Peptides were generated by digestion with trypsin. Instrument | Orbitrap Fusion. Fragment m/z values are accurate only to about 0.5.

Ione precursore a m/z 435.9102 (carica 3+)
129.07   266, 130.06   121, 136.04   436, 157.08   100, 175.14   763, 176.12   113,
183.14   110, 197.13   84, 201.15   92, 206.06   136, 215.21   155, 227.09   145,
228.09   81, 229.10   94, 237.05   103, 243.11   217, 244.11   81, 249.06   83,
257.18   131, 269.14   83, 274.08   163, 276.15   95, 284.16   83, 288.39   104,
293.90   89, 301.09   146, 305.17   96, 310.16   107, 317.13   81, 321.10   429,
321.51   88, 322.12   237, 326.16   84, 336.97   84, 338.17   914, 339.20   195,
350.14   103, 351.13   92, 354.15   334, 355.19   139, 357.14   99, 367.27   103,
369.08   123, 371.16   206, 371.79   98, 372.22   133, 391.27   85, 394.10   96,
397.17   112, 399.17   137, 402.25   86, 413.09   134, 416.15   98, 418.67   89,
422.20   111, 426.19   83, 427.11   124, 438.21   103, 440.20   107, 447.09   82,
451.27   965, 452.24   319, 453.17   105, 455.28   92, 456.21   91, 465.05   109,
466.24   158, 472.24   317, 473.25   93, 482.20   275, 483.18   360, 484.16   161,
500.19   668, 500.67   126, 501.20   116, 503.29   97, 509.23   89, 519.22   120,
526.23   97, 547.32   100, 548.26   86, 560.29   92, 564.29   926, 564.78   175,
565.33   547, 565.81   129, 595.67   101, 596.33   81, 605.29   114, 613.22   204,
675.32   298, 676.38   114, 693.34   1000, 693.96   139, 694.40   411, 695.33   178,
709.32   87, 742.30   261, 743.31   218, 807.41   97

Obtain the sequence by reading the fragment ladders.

The precursor ion (m/z 435.9102, charge 3+) has a neutral mass of 1304.709 Da.

Beginning at water plus a proton (19.018), read the y ions from the C-terminus:
y1 175.14: +156.12 = R
y2 338.17: +163.03 = Y
y3 451.27: +113.10 = L/I
y4 564.29: +113.02 = L/I
y5 693.34: +129.05 = E
Step from the last y ion to MH+: 612.38 = residues left unassigned

b ladder, starting at 1.007 for a proton, read from the N-terminus:
b? 257.18: +256.17 = a mass that would fit K/Q + K/Q
b? 371.16: +113.98 = N
b? 500.19: +129.03 = E
b? 613.22: +113.03 = L/I
b? 742.30: +129.08 = E

Partial sequence: [256.17 Da]NELELLYR. Leu and Ile weigh the same, so both are written L.

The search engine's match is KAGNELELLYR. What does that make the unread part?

KAG accounts for the 256.17 gap (calc. 256.154).
Calculated mass 1304.709 Da; observed 1304.709 Da.

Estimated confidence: secure, 99%
Peak identities:
m/z 136.04: Imm-Y
m/z 157.08: y1-H2O
m/z 175.14: y1
m/z 229.10: a3
m/z 257.18: b3
m/z 321.10: y2-NH3
m/z 338.17: y2
m/z 354.15: b4-NH3
m/z 371.16: b4
m/z 371.79: b7++
m/z 451.27: y3
m/z 452.24: y3 isotope
m/z 500.19: b5
m/z 547.32: y4-NH3
m/z 564.29: y4
m/z 613.22: b6
m/z 693.34: y5
m/z 742.30: b7